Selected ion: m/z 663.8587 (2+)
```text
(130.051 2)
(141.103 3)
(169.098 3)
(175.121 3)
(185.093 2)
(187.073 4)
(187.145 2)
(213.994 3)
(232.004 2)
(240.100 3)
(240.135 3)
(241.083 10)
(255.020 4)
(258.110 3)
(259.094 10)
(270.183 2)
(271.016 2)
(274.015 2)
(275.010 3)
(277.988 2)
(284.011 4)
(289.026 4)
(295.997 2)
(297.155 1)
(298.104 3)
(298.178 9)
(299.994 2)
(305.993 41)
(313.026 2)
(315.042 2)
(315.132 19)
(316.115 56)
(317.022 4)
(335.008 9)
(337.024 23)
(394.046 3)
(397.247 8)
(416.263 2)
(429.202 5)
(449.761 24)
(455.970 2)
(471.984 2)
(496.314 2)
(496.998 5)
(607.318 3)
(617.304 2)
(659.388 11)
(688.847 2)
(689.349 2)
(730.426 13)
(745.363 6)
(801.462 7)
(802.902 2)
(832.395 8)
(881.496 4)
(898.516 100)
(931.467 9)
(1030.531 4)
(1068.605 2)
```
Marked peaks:
y1	175.12
internal-PAA	240.14
y3	416.26
y9++	449.76
y6	659.39
y7	730.43
y8	801.46
y9-NH3	881.50
y9	898.52
Suggested sequence: (carb)-SQGLPAAGSVLQR 0.90
Mods: carbamylation on the N-terminus | Chemical formula: C55H95N19O19 | Theoretical neutral mass: 1325.7052 Da | Precursor mass error: -1.7 ppm | Matched intensity: 35% | Backbone bonds with an ion: 6 of 12 | Protein match: Basic leucine zipper transcriptional factor ATF-like 3 (BATF3, Q9NR55) | Position in protein: 2-14 | Precursor neutral mass: 1325.703 Da

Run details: Organism(s): Homo sapiens. Peptides were produced with trypsin as the protease. Spectra were acquired by HCD fragmentation.